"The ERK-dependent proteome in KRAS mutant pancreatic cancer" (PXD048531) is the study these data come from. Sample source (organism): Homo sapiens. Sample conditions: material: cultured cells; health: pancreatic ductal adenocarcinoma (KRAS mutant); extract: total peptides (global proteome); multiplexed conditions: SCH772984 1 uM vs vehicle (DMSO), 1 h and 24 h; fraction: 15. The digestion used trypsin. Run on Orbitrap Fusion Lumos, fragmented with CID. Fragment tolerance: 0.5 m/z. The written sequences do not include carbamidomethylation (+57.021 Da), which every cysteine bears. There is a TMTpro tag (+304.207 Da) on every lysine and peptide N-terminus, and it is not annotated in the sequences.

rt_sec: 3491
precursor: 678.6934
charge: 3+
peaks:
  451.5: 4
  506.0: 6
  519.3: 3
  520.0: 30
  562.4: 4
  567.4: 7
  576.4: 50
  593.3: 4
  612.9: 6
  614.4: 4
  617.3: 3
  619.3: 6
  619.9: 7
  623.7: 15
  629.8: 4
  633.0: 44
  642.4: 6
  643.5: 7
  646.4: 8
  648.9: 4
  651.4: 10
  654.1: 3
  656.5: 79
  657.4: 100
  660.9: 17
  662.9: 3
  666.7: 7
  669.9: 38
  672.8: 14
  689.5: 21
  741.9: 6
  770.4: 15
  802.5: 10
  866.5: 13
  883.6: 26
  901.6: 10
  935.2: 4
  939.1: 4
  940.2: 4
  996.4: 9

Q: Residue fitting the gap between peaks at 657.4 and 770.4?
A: The interval measures 113.0 and matches leucine or isoleucine (L/I), residue mass 113.1.

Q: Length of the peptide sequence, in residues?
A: 15 amino acid residues.

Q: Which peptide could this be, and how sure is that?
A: {"ETPPTAHLILPEQHM[Oxidation]": 0.99}

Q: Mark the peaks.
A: 657.4 y5, 770.4 y6 +L, 901.6 b6, 520.0 b7^2+ +H, 576.4 b8^2+ +L, 633.0 b9^2+ +I, 689.5 b10^2+ +L, 802.5 b12^2+ +PE, 935.2 b14^2+ +QH, 614.4 b3-H2O, 623.7 b14^3+ or b9-H2O^2+, 866.5 b13^2+ or y7-NH3, 883.6 y7 or b6-H2O, 672.8 parent-H2O^3+